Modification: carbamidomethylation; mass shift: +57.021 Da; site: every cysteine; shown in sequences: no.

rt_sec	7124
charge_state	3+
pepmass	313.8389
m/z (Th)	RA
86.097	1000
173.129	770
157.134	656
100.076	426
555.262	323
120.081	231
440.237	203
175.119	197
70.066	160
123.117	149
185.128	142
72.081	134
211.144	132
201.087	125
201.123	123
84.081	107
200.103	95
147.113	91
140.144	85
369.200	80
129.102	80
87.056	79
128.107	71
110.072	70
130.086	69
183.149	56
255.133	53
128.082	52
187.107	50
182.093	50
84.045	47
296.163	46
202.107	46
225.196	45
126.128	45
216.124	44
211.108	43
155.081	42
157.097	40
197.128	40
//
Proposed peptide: SIAIDAGHR
Chance of being right: 0.99
Molecular formula: C39H66N14O13
Theoretical neutral mass: 938.4934 Da
Mass error: +1.6 ppm
Share of listed intensity explained: 57%
Species: Caenorhabditis elegans
Neutral mass: 938.495 Da
Interpreted peaks: 86.097 is immonium L/I, 110.072 is immonium H, 157.134 is IA-CO internal, 173.129 is a2, 175.119 is y1, 185.128 is IA internal, 201.123 is b2, 369.200 is y3, 440.237 is y4, 555.262 is y5

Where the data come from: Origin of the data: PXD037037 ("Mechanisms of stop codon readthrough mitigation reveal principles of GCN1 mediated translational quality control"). The study covers Caenorhabditis elegans and Homo sapiens. Protease for the digest: trypsin. Tandem mass spectra were obtained on Q Exactive HF by means of HCD fragmentation.